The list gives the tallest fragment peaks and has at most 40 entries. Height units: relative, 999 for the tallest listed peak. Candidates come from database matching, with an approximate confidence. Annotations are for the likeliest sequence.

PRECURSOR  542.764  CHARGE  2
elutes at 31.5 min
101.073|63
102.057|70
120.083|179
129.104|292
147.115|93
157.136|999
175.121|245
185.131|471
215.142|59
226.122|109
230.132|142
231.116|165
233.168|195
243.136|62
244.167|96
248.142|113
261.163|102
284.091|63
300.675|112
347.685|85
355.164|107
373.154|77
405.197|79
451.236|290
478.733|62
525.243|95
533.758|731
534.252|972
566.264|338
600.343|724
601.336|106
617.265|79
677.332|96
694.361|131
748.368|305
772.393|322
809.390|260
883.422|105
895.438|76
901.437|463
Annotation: y1 +R = 175.121 | y3 +FE = 451.236 | y4 +D = 566.264 | y5 +K = 694.361 | y5(2+) = 347.685 | y6 +D = 809.390 | y6(2+) = 405.197 | y7(2+) +F = 478.733 | y5-NH3 = 677.332 | b3-H2O = 373.154 | b5-NH3 = 617.265 | a1 = 101.073 | a2 = 248.142 | precursor-H2O(2+) = 533.758 | precursor-NH3(2+) = 534.252 | immonium E = 102.057 | immonium F = 120.083
Possible peptides:
- QFDKDFER (99%)
Chemical formula: C48H69N13O16
Bond coverage: 6 of 7
Protein match: UPF0223 family protein (C122C_0301, A0A9Q3SUN0)
Protein's organism: Leuconostoc gasicomitatum
Measured neutral mass: 1083.513 Da

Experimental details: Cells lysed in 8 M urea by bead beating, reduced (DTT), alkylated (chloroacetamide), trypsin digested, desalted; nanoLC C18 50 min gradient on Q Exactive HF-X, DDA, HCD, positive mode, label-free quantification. Recorded for this sample: material: bacterial cells; medium: meat simulation medium; time: exponential growth phase. The sample was digested using trypsin. Which instrument and fragmentation? Q Exactive HF-X and HCD.